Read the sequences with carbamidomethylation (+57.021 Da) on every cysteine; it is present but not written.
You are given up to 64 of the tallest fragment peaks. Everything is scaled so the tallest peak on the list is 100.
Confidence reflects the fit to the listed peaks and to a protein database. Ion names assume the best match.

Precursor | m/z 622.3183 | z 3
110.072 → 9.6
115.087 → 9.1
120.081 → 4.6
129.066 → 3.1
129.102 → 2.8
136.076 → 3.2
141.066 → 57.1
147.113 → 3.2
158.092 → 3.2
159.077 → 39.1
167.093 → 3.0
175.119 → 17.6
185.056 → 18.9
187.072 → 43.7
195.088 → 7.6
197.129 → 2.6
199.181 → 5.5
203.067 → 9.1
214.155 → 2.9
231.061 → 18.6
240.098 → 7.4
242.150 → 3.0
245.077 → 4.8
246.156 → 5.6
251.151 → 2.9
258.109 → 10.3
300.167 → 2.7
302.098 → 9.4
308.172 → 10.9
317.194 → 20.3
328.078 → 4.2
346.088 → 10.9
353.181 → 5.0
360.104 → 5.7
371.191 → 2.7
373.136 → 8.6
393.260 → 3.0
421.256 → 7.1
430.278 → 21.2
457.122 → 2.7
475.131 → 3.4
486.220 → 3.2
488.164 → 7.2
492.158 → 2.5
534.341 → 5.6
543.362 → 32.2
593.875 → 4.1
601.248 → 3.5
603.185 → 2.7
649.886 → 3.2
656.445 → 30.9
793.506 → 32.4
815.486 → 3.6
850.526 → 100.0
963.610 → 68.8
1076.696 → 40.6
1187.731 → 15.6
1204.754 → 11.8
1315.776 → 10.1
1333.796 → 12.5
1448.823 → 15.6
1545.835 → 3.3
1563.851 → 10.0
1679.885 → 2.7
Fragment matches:
mz,ion
175.119,y1
246.156,y2
317.194,y3
430.278,y4
543.362,y5
656.445,y6
793.506,y7
850.526,y8
963.610,y9
1076.696,y10
1204.754,y11
1333.796,y12
1448.823,y13
1563.851,y14
187.072,b2
302.098,b3
158.092,y1-NH3
300.167,y3-NH3
1187.731,y11-NH3
1315.776,y12-H2O
1545.835,y14-H2O
159.077,a2
167.093,internal-GH-CO
195.088,internal-GH
203.067,internal-DD-CO
214.155,internal-QL-CO
231.061,internal-DD
240.098,internal-EQ-H2O
242.150,internal-QL
245.077,internal-DE
251.151,internal-HL
258.109,internal-EQ
308.172,internal-LGH
346.088,internal-DDN[Deamidated]
353.181,internal-EQL-H2O
360.104,internal-N[Deamidated]DE
371.191,internal-EQL
373.136,internal-DEQ
421.256,internal-LLGH
475.131,internal-DN[Deamidated]DE
486.220,internal-DEQL
488.164,internal-N[Deamidated]DEQ
110.072,imm H
Putative IDs:
- ADDN[Deamidated]DEQLLGHLLIAAR	confident, 98%
Molecular formula: C79H129N23O29
Monoisotopic mass: 1863.9327 Da
Error: +0.2 ppm
Matched intensity: 82%
Bond coverage: 15 of 16
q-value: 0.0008
Measured neutral mass: 1863.933 Da

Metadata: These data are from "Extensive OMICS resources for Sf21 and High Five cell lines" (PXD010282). The study covers Spodoptera frugiperda and Trichoplusia ni. The sample: strain: Sf21; material: cells; extract: tryptic peptides, high pH reversed-phase prefractionated; method: MaxQuant Andromeda peak list, HCD FTMS. The proteins underwent trypsin digestion. Fragment peaks have been charge-reduced to 1+ wherever their charge could be determined.